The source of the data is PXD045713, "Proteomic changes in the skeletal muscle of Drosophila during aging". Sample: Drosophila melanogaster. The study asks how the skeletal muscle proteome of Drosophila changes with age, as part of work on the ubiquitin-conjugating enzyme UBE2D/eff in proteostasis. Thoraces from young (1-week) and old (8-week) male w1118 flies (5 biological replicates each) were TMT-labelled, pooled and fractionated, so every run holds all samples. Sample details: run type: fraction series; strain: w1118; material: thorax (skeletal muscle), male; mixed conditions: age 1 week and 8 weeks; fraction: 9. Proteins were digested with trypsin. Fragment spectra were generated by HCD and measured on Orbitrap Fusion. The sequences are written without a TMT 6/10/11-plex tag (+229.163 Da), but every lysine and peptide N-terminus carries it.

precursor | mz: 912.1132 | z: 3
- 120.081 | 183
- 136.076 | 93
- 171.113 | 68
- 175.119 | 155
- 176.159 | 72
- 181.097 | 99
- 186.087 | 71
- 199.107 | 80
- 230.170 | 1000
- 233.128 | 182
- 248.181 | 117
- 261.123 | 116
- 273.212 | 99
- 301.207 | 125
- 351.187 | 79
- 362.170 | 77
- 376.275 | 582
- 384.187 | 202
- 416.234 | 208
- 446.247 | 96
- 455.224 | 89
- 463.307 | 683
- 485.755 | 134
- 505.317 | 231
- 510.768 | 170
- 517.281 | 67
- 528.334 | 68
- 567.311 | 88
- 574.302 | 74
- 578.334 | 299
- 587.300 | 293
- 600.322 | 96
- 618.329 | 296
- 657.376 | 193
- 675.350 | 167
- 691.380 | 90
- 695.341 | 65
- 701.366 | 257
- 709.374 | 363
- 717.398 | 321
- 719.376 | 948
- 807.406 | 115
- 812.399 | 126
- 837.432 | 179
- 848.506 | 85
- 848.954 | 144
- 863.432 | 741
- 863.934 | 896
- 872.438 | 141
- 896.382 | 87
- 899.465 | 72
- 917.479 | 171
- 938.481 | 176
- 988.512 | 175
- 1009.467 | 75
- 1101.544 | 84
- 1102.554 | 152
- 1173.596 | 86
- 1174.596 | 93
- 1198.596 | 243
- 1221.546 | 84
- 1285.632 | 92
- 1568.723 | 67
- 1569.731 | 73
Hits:
- ADTTTPTANAFESPYTQMDSK: 99%
Modified residues: only the fixed ones
Formula: C112[13C]8H186N26[15N]2O42S
Error: -1.2 ppm
Intensity explained: 61%
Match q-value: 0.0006
Source protein: Homeotic protein female sterile (fs(1)h, P13709)
Protein's organism: Drosophila melanogaster
Explained peaks: 376.275 (y(1)), 463.307 (y(2)), 578.334 (y(3)), 709.374 (y(4)), 837.432 (y(5)), 938.481 (y(6)), 1101.544 (y(7)), 1198.596 (y(8)), 1285.632 (y(9)), 301.207 (b(1)), 416.234 (b(2)), 517.281 (b(3)), 618.329 (b(4)), 719.376 (b(5)), 917.479 (b(7)), 988.512 (b(8)), 1102.554 (b(9)), 1173.596 (b(10)), 600.322 (b(4)-H2O), 701.366 (b(5)-H2O), 899.465 (b(7)-H2O), 273.212 (a(1)), 691.380 (a(5)), 171.113 (internal-TP-CO), 181.097 (internal-TP-H2O), 186.087 (internal-AN), 199.107 (internal-TP), 233.128 (internal-PY-CO), 261.123 (internal-PY), 362.170 (internal-PYT), 384.187 (internal-PTAN), 455.224 (internal-PTANA), 120.081 (immonium F), 136.076 (immonium Y), 230.170 (whole tag), 1174.596 (b(10) M+1)